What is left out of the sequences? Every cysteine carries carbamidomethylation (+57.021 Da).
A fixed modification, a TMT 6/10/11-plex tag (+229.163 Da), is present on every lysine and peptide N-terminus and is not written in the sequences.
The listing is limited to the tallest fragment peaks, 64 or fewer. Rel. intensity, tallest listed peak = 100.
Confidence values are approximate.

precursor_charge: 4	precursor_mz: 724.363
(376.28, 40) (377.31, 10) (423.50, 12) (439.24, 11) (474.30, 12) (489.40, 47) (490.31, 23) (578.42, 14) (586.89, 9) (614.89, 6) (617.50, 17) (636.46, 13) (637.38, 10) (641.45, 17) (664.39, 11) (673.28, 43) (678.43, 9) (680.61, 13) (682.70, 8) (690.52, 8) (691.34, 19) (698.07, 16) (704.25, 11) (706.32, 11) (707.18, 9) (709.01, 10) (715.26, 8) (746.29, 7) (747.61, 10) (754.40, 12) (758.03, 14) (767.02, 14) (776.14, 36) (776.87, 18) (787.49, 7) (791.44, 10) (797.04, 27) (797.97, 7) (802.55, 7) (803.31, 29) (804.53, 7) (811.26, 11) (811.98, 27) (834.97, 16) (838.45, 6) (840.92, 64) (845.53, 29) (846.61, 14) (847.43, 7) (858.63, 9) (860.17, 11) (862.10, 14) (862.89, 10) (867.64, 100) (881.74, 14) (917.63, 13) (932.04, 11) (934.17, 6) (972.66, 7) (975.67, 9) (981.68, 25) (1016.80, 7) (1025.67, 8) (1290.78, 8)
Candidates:
1) VSCLGVTDDGM(ox)AVATGSW(kyn)DSFLK - 85%
Monoisotopic mass: 2893.4243 Da
Backbone bonds with an ion: 12 of 22
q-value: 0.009
Measured neutral mass: 2893.423 Da
Order not shown by the fragments: V1-G5, T7-D8, G10-M11, A12-V13, A14-T15, G16-S17, D19-S20
Peak labels:
m/z 376.28: y1
m/z 377.31: y1 13C
m/z 489.40: y2
m/z 586.89: y8^2+
m/z 636.46: y3
m/z 673.28: y10^2+
m/z 746.29: b5
m/z 758.03: y12^2+
m/z 767.02: b13-H2O^2+
m/z 776.14: b13^2+
m/z 802.55: b14-H2O^2+
m/z 838.45: y5
m/z 845.53: b6
m/z 846.61: b6 13C
m/z 860.17: y14^2+
m/z 862.10: b15^2+
m/z 917.63: y15^2+
m/z 934.17: b17^2+
m/z 1025.67: y17^2+

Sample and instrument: The biological source of the sample is Homo sapiens. Experimental condition: fraction: 17. Proteolytic enzyme: trypsin. Recorded with CID fragmentation (instrument: Orbitrap Fusion Lumos). Fragment masses are of low resolution, good to about 0.5 m/z.